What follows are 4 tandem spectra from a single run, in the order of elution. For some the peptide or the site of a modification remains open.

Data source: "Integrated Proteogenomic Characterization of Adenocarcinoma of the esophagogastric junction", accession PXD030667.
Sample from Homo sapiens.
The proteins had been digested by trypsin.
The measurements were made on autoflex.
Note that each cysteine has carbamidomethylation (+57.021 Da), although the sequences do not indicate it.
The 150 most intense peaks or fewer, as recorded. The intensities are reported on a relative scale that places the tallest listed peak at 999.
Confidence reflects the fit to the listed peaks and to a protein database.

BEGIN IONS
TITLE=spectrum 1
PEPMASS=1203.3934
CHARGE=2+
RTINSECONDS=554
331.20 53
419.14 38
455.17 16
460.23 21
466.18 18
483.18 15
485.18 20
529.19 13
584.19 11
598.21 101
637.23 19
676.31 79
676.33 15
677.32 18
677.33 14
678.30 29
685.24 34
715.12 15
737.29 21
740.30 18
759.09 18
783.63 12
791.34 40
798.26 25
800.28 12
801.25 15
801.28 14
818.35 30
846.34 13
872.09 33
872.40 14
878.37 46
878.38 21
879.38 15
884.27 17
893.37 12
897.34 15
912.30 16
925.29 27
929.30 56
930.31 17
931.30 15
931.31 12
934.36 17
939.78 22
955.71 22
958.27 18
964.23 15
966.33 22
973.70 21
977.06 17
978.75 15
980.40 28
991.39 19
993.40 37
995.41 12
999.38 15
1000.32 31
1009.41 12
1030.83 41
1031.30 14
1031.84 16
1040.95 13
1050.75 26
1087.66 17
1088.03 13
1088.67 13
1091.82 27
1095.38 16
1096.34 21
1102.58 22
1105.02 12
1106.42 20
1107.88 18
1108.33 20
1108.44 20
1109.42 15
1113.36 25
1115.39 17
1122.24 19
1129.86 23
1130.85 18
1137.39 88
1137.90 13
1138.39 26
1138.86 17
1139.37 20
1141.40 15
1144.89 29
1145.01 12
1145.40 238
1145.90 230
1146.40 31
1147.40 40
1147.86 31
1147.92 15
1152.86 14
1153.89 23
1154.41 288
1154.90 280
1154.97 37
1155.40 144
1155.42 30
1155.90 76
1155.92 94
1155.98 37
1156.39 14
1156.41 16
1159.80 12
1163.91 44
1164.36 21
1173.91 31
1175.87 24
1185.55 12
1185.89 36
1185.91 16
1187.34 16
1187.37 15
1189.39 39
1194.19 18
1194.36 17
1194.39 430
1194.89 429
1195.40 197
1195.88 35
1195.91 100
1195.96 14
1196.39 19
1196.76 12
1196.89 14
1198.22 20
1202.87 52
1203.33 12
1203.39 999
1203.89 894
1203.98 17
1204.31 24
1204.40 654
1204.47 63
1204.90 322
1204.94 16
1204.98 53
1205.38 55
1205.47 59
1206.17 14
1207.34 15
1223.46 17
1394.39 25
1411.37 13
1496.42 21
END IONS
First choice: ESEHDSDESS(+79.97)DDDSDSEEPSK 60% or ESEHDSDES(+79.97)SDDDSDSEEPSK 35%
The doubt is over which residue is modified.
Peak identities under the best match:
y3: 331.20
y4: 460.23
b4: 483.18
b5: 598.21
y6: 676.31
y6 isotope: 677.32
b6: 685.24
y7: 791.34
b7: 800.28
y8: 878.37
y8 isotope: 879.38
b8: 929.30
b8 isotope: 930.31
b8 2nd isotope: 931.31
y9: 993.40
y18++: 1030.83
y19++: 1095.38
y10: 1108.44
y20-H2O++: 1129.86
y20++: 1138.86
y20++ isotope: 1139.37
p-H3PO4++: 1154.41
p-H3PO4++ isotope: 1154.90
p-H3PO4++ 2nd isotope: 1155.40
p-H3PO4++ 3rd isotope: 1155.90
p-H2O++: 1194.39
p-H2O++ isotope: 1194.89
p-H2O++ 2nd isotope: 1195.40
p-H2O++ 3rd isotope: 1195.91
p++: 1203.39
p++ isotope: 1203.89
p++ 2nd isotope: 1204.40
p++ 3rd isotope: 1204.90
y11: 1223.46

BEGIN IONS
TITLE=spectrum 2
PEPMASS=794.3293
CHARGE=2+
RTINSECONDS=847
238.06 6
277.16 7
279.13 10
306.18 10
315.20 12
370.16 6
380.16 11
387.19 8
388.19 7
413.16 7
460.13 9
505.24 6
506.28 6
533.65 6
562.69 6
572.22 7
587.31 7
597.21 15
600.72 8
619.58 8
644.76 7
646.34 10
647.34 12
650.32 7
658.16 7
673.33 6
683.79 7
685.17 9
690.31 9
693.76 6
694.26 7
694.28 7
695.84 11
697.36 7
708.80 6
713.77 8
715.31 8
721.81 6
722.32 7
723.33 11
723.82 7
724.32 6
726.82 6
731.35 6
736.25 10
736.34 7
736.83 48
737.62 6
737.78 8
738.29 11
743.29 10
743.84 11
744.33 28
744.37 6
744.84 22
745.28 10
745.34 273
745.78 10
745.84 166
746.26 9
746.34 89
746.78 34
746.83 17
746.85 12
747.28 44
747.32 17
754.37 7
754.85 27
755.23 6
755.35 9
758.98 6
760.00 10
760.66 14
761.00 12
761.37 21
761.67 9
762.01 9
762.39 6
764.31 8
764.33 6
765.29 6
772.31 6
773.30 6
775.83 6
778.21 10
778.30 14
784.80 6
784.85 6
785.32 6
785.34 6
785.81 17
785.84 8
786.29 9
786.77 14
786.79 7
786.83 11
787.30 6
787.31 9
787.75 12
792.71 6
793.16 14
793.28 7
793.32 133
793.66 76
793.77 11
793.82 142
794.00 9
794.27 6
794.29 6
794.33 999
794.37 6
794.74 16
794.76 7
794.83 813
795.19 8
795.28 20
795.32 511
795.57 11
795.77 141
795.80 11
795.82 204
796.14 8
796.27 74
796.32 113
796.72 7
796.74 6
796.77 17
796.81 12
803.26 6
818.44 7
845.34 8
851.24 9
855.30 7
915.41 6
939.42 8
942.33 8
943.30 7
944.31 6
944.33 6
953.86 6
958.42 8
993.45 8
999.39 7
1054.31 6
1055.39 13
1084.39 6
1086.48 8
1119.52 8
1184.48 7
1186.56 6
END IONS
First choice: RGDTS(+79.97)TEDIQEEK 60% or RGDT(+79.97)STEDIQEEK 25% or RGDTST(+79.97)EDIQEEK 5%
The doubt is over which residue is modified.
Peak identities under the best match:
y3-H2O: 387.19
b5: 597.21
y5: 646.34
y6-NH3: 744.33
p-H3PO4++: 745.34
p-H3PO4++ isotope: 745.84
p-H3PO4++ 2nd isotope: 746.34
y6: 761.37
p-H2O++: 785.32
p-NH3++: 785.81
p++: 794.33
b8: 942.33
b9: 1055.39

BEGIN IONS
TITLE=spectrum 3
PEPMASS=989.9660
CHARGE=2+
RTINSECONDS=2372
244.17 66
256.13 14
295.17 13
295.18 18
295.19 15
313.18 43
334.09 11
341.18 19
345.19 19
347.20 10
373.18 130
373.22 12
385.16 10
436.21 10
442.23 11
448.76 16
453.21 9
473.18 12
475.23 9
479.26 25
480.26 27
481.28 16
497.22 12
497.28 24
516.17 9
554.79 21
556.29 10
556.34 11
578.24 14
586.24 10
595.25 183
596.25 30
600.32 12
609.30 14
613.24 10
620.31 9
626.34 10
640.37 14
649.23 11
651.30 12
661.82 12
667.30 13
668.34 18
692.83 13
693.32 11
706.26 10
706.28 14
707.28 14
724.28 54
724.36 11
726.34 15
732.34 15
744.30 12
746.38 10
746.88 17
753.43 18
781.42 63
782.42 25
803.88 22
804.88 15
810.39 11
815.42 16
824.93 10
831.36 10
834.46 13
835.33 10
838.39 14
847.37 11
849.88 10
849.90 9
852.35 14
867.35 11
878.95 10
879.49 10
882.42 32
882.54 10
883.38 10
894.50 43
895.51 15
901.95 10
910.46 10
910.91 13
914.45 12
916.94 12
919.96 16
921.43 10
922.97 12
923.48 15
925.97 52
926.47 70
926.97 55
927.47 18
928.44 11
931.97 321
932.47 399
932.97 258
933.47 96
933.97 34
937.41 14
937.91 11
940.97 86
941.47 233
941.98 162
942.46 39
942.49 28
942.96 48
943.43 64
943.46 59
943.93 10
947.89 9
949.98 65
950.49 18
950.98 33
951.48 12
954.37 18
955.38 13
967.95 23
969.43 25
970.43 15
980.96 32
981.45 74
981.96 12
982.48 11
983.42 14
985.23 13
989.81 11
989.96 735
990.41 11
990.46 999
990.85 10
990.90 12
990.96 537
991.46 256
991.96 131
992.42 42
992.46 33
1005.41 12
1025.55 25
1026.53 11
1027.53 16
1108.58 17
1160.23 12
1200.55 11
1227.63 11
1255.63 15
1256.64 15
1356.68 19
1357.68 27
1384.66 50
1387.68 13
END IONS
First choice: SERPPTILMTEEPSS(+79.97)PK 90% or SERPPTILMTEEPS(+79.97)SPK 5%
The doubt is over which residue is modified.
Peak identities under the best match:
y2: 244.17
y3-H3PO4: 313.18
a3: 345.19
b3: 373.18
b4-NH3: 453.21
y5-H3PO4: 497.28
b10-H2O++: 554.79
y5: 595.25
y5 isotope: 596.25
b6-NH3: 651.30
b6: 668.34
b12++: 692.83
y6-H2O: 706.28
y6: 724.28
a7: 753.43
b7: 781.42
b7 isotope: 782.42
y14++: 803.88
y7-H2O: 835.33
b8: 894.50
b8 isotope: 895.51
p-H3PO4++: 940.97
y8: 954.37
y8 isotope: 955.38
p-H2O++: 980.96
p-NH3++: 981.45
p-NH3++ isotope: 981.96
p++: 989.96
p++ isotope: 990.46
p++ 2nd isotope: 990.96
p++ 3rd isotope: 991.46
b9: 1025.55
b10-H2O: 1108.58
b11: 1255.63
b11 isotope: 1256.64
a12: 1356.68
a12 isotope: 1357.68
b12: 1384.66

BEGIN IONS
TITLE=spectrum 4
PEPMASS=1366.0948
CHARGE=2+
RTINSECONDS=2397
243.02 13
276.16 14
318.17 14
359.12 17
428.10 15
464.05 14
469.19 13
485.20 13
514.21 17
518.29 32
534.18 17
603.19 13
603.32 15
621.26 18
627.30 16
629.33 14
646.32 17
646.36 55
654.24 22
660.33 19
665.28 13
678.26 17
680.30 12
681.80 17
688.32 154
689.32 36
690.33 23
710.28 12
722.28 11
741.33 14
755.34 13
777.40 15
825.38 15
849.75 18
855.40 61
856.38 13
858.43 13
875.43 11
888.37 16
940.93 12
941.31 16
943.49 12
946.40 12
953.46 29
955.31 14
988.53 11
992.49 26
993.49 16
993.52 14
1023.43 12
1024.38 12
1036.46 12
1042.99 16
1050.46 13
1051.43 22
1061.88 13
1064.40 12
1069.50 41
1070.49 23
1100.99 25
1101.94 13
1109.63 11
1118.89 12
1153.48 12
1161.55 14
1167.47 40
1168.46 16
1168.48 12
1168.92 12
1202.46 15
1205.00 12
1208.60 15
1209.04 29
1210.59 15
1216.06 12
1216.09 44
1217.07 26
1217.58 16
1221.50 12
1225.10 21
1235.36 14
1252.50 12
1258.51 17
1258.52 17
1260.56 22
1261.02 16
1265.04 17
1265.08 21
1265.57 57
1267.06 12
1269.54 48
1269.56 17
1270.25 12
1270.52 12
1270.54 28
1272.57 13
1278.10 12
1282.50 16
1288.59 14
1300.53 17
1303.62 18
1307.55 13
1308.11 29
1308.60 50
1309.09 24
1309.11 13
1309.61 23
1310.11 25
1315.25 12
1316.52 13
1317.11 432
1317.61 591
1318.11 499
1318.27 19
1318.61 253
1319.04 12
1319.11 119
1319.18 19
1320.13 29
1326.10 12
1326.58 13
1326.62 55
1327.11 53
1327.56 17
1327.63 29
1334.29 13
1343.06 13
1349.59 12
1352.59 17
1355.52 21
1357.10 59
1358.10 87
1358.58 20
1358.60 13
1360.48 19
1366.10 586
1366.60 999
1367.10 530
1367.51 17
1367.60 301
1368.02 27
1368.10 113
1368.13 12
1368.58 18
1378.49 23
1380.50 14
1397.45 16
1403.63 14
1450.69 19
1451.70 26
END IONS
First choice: SDISERPS(+79.97)VDDIESETGSTGALETR 60% or S(+79.97)DISERPSVDDIESETGSTGALETR 20%
The doubt is over which residue is modified.
Peak identities under the best match:
b5-H2O: 514.21
y4: 518.29
y6-NH3: 629.33
y6: 646.36
a6: 660.33
b6: 688.32
b9-H3PO4: 953.46
y10: 992.49
y10 isotope: 993.49
b9: 1051.43
y12: 1208.60
y23-H3PO4++: 1216.09
y23++: 1265.08
b24-NH3++: 1270.52
p-H3PO4++: 1317.11
p-H3PO4++ isotope: 1317.61
p-H3PO4++ 2nd isotope: 1318.11
p-H3PO4++ 3rd isotope: 1318.61
p-H2O++: 1357.10
p++: 1366.10
p++ isotope: 1366.60
p++ 2nd isotope: 1367.10
p++ 3rd isotope: 1367.60
y14: 1450.69
y14 isotope: 1451.70